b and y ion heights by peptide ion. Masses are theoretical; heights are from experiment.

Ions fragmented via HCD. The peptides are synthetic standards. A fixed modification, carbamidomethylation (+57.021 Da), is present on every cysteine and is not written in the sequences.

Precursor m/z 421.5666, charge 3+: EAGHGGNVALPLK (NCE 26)
1. m/z 147.113 I 229 = y1+
2. m/z 179.128 I 79 = y3++
3. m/z 201.087 I 10 = b2+
4. m/z 235.670 I 46 = y4++
5. m/z 260.197 I 155 = y2+
6. m/z 312.130 I 8 = b7++
7. m/z 320.723 I 24 = y6++
8. m/z 357.250 I 1000 = y3+
9. m/z 361.664 I 35 = b8++
10. m/z 397.183 I 9 = b9++
11. m/z 453.725 I 15 = b10++
12. m/z 470.334 I 595 = y4+
13. m/z 503.296 I 20 = y10++
14. m/z 531.806 I 64 = y11++
15. m/z 541.371 I 538 = y5+
16. m/z 567.325 I 78 = y12++
17. m/z 623.253 I 116 = b7+
18. m/z 640.439 I 39 = y6+
19. m/z 722.322 I 53 = b8+
20. m/z 793.359 I 34 = b9+
21. m/z 868.525 I 10 = y9+
22. m/z 906.443 I 14 = b10+

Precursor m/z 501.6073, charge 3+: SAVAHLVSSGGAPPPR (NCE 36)
1. m/z 159.076 I 96 = b2+
2. m/z 175.119 I 190 = y1+
3. m/z 185.116 I 31 = y3++
4. m/z 233.642 I 424 = y4++
5. m/z 258.145 I 39 = b3+
6. m/z 272.172 I 113 = y2+
7. m/z 369.224 I 377 = y3+
8. m/z 466.277 I 1000 = y4+
9. m/z 579.325 I 230 = b6+
10. m/z 594.336 I 41 = y6+
11. m/z 616.325 I 94 = b14++
12. m/z 651.357 I 109 = y7+
13. m/z 678.393 I 156 = b7+
14. m/z 825.421 I 34 = y9+
15. m/z 966.500 I 119 = b11+

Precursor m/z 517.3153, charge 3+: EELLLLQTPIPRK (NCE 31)
1. m/z 147.113 I 265 = y1+
2. m/z 259.092 I 223 = b2+
3. m/z 305.705 I 68 = y5++
4. m/z 356.229 I 100 = y6++
5. m/z 372.177 I 82 = b3+
6. m/z 400.267 I 257 = y3+
7. m/z 420.259 I 147 = y7++
8. m/z 476.801 I 499 = y8++
9. m/z 485.261 I 103 = b4+
10. m/z 513.351 I 26 = y4+
11. m/z 533.343 I 752 = y9++
12. m/z 589.885 I 403 = y10++
13. m/z 598.345 I 60 = b5+
14. m/z 610.404 I 1000 = y5+
15. m/z 646.427 I 120 = y11++
16. m/z 711.451 I 555 = y6+
17. m/z 839.510 I 294 = y7+
18. m/z 952.594 I 116 = y8+
19. m/z 1065.678 I 45 = y9+

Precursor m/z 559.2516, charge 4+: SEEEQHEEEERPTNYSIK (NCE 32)
1. m/z 147.113 I 333 = y1+
2. m/z 217.082 I 737 = b2+
3. m/z 260.197 I 92 = y2+
4. m/z 346.124 I 36 = b3+
5. m/z 347.229 I 56 = y3+
6. m/z 489.772 I 58 = y8++
7. m/z 544.594 I 211 = y13+++
8. m/z 554.293 I 267 = y9++
9. m/z 587.280 I 63 = y14+++
10. m/z 618.815 I 114 = y10++
11. m/z 630.294 I 191 = y15+++
12. m/z 673.308 I 1000 = y16+++
13. m/z 683.336 I 178 = y11++
14. m/z 716.322 I 221 = y17+++
15. m/z 747.857 I 351 = y12++
16. m/z 816.387 I 382 = y13++
17. m/z 822.436 I 36 = y7+
18. m/z 862.853 I 80 = b14++
19. m/z 944.937 I 45 = y15++

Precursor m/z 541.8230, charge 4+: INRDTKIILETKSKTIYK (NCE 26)
1. m/z 147.113 I 173 = y1+
2. m/z 228.134 I 30 = b2+
3. m/z 310.176 I 44 = y2+
4. m/z 364.706 I 100 = b6++
5. m/z 370.221 I 20 = y6++
6. m/z 421.248 I 169 = b7++
7. m/z 434.269 I 24 = y7++
8. m/z 441.934 I 28 = y11+++
9. m/z 477.790 I 72 = b8++
10. m/z 479.629 I 30 = y12+++
11. m/z 484.792 I 333 = y8++
12. m/z 499.262 I 754 = b4+
13. m/z 522.327 I 48 = y13+++
14. m/z 524.308 I 27 = y4+
15. m/z 534.332 I 30 = b9++
16. m/z 549.314 I 50 = y9++
17. m/z 556.010 I 1000 = y14+++
18. m/z 581.344 I 27 = b15+++
19. m/z 598.854 I 114 = b10++
20. m/z 600.310 I 58 = b5+
21. m/z 605.856 I 201 = y10++
22. m/z 619.039 I 24 = b16+++
23. m/z 649.377 I 47 = b11++
24. m/z 662.398 I 267 = y11++
25. m/z 673.393 I 75 = b17+++
26. m/z 684.400 I 78 = y17+++
27. m/z 718.940 I 296 = y12++
28. m/z 728.405 I 132 = b6+
29. m/z 739.435 I 97 = y6+
30. m/z 841.489 I 27 = b7+

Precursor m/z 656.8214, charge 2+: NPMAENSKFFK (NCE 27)
1. m/z 147.113 I 256 = y1+
2. m/z 212.103 I 233 = b2+
3. m/z 294.181 I 185 = y2+
4. m/z 343.143 I 244 = b3+
5. m/z 414.181 I 127 = b4+
6. m/z 441.250 I 140 = y3+
7. m/z 485.753 I 52 = y8++
8. m/z 551.273 I 322 = y9++
9. m/z 599.800 I 1000 = y10++
10. m/z 770.420 I 131 = y6+
11. m/z 872.393 I 36 = b8+
12. m/z 899.462 I 320 = y7+
13. m/z 970.499 I 638 = y8+
14. m/z 1019.461 I 80 = b9+
15. m/z 1101.540 I 302 = y9+
16. m/z 1166.530 I 128 = b10+

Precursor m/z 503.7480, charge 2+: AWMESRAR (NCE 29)
1. m/z 175.119 I 289 = y1+
2. m/z 245.148 I 408 = y4++
3. m/z 246.156 I 76 = y2+
4. m/z 258.124 I 1000 = b2+
5. m/z 309.670 I 65 = y5++
6. m/z 375.190 I 225 = y6++
7. m/z 389.164 I 82 = b3+
8. m/z 468.229 I 473 = y7++
9. m/z 489.289 I 146 = y4+
10. m/z 518.207 I 24 = b4+
11. m/z 618.332 I 186 = y5+
12. m/z 749.372 I 450 = y6+
13. m/z 761.340 I 135 = b6+
14. m/z 832.377 I 122 = b7+

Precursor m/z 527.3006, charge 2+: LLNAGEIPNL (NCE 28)
1. m/z 132.102 I 356 = y1+
2. m/z 227.175 I 150 = b2+
3. m/z 246.145 I 207 = y2+
4. m/z 341.218 I 190 = b3+
5. m/z 343.198 I 1000 = y3+
6. m/z 456.282 I 126 = y4+
7. m/z 598.320 I 275 = b6+
8. m/z 711.404 I 133 = b7+

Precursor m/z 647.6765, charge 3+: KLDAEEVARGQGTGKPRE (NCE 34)
1. m/z 148.060 I 68 = y1+
2. m/z 242.186 I 73 = b2+
3. m/z 304.162 I 8 = y2+
4. m/z 357.213 I 55 = b3+
5. m/z 401.214 I 50 = y3+
6. m/z 428.250 I 10 = b4+
7. m/z 506.775 I 7 = b9++
8. m/z 529.309 I 12 = y4+
9. m/z 543.294 I 21 = y10++
10. m/z 557.293 I 12 = b5+
11. m/z 578.813 I 49 = y11++
12. m/z 586.331 I 17 = y5+
13. m/z 599.315 I 36 = b11++
14. m/z 628.347 I 136 = y12++
15. m/z 686.336 I 12 = b6+
16. m/z 692.868 I 193 = y13++
17. m/z 744.400 I 29 = y7+
18. m/z 757.390 I 189 = y14++
19. m/z 785.404 I 19 = b7+
20. m/z 792.908 I 417 = y15++
21. m/z 850.422 I 1000 = y16++
22. m/z 906.964 I 619 = y17++
23. m/z 929.480 I 40 = y9+

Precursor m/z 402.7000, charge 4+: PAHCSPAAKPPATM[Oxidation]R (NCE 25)
1. m/z 153.582 I 20 = b3++
2. m/z 169.097 I 97 = b2+
3. m/z 175.119 I 24 = y1+
4. m/z 233.597 I 202 = b4++
5. m/z 277.113 I 426 = b5++
6. m/z 296.150 I 34 = y5++
7. m/z 306.156 I 148 = b3+
8. m/z 322.154 I 16 = y2+
9. m/z 325.639 I 56 = b6++
10. m/z 339.836 I 116 = b10+++
11. m/z 344.676 I 533 = y6++
12. m/z 352.527 I 726 = y10+++
13. m/z 361.158 I 61 = b7++
14. m/z 372.187 I 46 = b11+++
15. m/z 381.538 I 47 = y11+++
16. m/z 396.677 I 19 = b8++
17. m/z 408.723 I 72 = y7++
18. m/z 423.202 I 72 = y3+
19. m/z 444.242 I 80 = y8++
20. m/z 460.724 I 15 = b9++
21. m/z 466.187 I 93 = b4+
22. m/z 479.761 I 278 = y9++
23. m/z 494.239 I 53 = y4+
24. m/z 504.247 I 89 = y14+++
25. m/z 528.287 I 1000 = y10++
26. m/z 553.219 I 192 = b5+
27. m/z 571.803 I 69 = y11++
28. m/z 591.292 I 201 = y5+
29. m/z 593.295 I 24 = b12++
30. m/z 651.818 I 31 = y12++
31. m/z 688.345 I 567 = y6+
32. m/z 721.309 I 29 = b7+
33. m/z 792.346 I 64 = b8+
34. m/z 816.440 I 22 = y7+
35. m/z 887.477 I 14 = y8+

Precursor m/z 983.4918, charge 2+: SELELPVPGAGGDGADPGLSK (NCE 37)
1. m/z 147.113 I 67 = y1+
2. m/z 217.082 I 485 = b2+
3. m/z 234.145 I 112 = y2+
4. m/z 330.166 I 343 = b3+
5. m/z 347.229 I 26 = y3+
6. m/z 404.250 I 36 = y4+
7. m/z 459.209 I 222 = b4+
8. m/z 501.303 I 1000 = y5+
9. m/z 599.789 I 127 = y14++
10. m/z 616.330 I 65 = y6+
11. m/z 744.389 I 86 = y8+
12. m/z 973.458 I 75 = y11+
13. m/z 1101.517 I 35 = y13+
14. m/z 1198.570 I 264 = y14+
15. m/z 1394.691 I 61 = y16+

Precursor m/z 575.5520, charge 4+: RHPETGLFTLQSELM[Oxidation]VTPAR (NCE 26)
1. m/z 172.108 I 114 = y3++
2. m/z 175.119 I 89 = y1+
3. m/z 260.635 I 51 = b4++
4. m/z 294.167 I 188 = b2+
5. m/z 311.159 I 29 = b5++
6. m/z 339.670 I 146 = b6++
7. m/z 343.209 I 673 = y3+
8. m/z 345.684 I 190 = y6++
9. m/z 396.212 I 365 = b7++
10. m/z 402.226 I 312 = y7++
11. m/z 427.563 I 30 = b11+++
12. m/z 444.257 I 904 = y4+
13. m/z 456.574 I 138 = b12+++
14. m/z 469.746 I 316 = b8++
15. m/z 510.263 I 46 = y9++
16. m/z 520.263 I 1000 = b4+
17. m/z 520.270 I 1000 = b9++
18. m/z 543.325 I 968 = y5+
19. m/z 574.292 I 32 = y10++
20. m/z 576.812 I 186 = b10++
21. m/z 621.310 I 30 = b5+
22. m/z 640.841 I 395 = b11++
23. m/z 678.332 I 266 = b6+
24. m/z 684.357 I 189 = b12++
25. m/z 690.360 I 891 = y6+
26. m/z 748.878 I 483 = b13++
27. m/z 754.893 I 29 = y13++
28. m/z 791.416 I 492 = b7+
29. m/z 803.444 I 484 = y7+
30. m/z 805.420 I 284 = b14++
31. m/z 878.938 I 221 = b15++
32. m/z 928.472 I 38 = b16++
33. m/z 932.487 I 104 = y8+
34. m/z 938.484 I 231 = b8+
35. m/z 1019.519 I 398 = y9+
36. m/z 1039.532 I 238 = b9+
37. m/z 1147.578 I 44 = y10+
38. m/z 1152.616 I 124 = b10+

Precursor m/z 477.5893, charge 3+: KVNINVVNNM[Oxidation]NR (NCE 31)
1. m/z 175.119 I 85 = y1+
2. m/z 218.602 I 8 = y3++
3. m/z 228.171 I 17 = b2+
4. m/z 275.624 I 15 = y4++
5. m/z 285.174 I 107 = b5++
6. m/z 289.162 I 68 = y2+
7. m/z 332.645 I 27 = y5++
8. m/z 334.708 I 19 = b6++
9. m/z 342.214 I 70 = b3+
10. m/z 382.179 I 11 = y6++
11. m/z 436.197 I 73 = y3+
12. m/z 455.298 I 166 = b4+
13. m/z 550.240 I 173 = y4+
14. m/z 569.341 I 372 = b5+
15. m/z 602.299 I 27 = y10++
16. m/z 664.283 I 1000 = y5+
17. m/z 668.409 I 766 = b6+
18. m/z 763.352 I 151 = y6+
19. m/z 767.477 I 41 = b7+
20. m/z 862.420 I 21 = y7+
21. m/z 881.520 I 8 = b8+